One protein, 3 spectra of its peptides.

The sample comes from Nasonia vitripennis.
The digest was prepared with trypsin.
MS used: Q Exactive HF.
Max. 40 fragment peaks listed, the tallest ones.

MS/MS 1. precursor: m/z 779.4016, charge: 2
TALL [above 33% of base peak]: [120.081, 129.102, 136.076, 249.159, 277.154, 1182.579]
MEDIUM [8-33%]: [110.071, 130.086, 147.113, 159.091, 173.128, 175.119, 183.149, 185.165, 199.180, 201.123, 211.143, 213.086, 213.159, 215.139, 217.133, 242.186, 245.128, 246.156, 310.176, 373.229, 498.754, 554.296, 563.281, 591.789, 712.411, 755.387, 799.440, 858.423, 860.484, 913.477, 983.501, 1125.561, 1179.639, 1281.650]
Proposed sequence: LYVGPDNSGFTFLK (prob. 99%)
Fragment annotation: 120.08 = Imm-F, 129.10 = y1-H2O, 130.09 = y1-NH3, 136.08 = Imm-Y, 147.11 = y1, 213.09 = internal PD, 242.19 = y2-H2O, 249.16 = a2, 277.15 = b2, 563.28 = y10(2+), 591.79 = y11(2+), 712.41 = y6, 799.44 = y7, 913.48 = y8, 1125.56 = y10, 1182.58 = y11, 1281.65 = y12

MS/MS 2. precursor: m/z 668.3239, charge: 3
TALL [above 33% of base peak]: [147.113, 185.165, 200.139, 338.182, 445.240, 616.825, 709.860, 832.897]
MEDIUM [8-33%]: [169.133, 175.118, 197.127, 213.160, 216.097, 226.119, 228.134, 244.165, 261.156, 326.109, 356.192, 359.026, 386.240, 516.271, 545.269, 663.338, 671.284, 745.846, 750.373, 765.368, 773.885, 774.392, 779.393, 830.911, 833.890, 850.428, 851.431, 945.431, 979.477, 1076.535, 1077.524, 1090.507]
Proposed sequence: GGGGNNQWRPQTSFAPSNK (prob. 99%)
Fragment annotation: 147.11 = y1, 226.12 = internal PQ, 261.16 = y2, 326.11 = b5-NH3, 445.24 = y4, 516.27 = y5, 616.83 = y11(2+), 663.34 = y6, 709.86 = y12(2+), 750.37 = y7, 765.37 = y13-NH3(2+), 773.89 = y13(2+), 774.39 = y13(2+) 13C, 830.91 = y14(2+), 851.43 = y8, 979.48 = y9, 1076.54 = y10

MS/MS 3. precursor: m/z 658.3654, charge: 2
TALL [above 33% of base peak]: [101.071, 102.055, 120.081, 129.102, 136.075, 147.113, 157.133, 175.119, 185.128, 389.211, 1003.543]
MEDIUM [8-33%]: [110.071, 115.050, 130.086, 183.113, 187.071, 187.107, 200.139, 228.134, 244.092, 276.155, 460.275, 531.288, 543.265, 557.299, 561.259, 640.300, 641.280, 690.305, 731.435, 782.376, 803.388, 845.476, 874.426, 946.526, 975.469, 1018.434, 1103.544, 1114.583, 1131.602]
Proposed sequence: ALQGTNASLALEK (prob. 99%)
Fragment annotation: 101.07 = Imm-Q, 102.06 = Imm-E, 129.10 = y1-H2O, 130.09 = y1-NH3, 147.11 = y1, 157.13 = a2, 185.13 = b2, 276.16 = y2, 460.28 = y4, 557.30 = y11-H2O(2+), 731.44 = y7, 845.48 = y8, 946.53 = y9, 1003.54 = y10, 1114.58 = y11-NH3, 1131.60 = y11
Another precursor seems to contribute: DVQTALEEEQR, 2+, precursor 659.32. Ions: 175.12 = y1, 690.31 = y5, 803.39 = y6, 874.43 = y7, 975.47 = y8

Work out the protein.
5'-3' exoribonuclease (A0A7M7QJ59).

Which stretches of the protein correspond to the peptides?
ALQGTNASLALEK (474-486), LYVGPDNSGFTFLK (694-707), GGGGNNQWRPQTSFAPSNK (800-818).

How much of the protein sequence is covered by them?
Covered: 46 of 959 residues = 5%.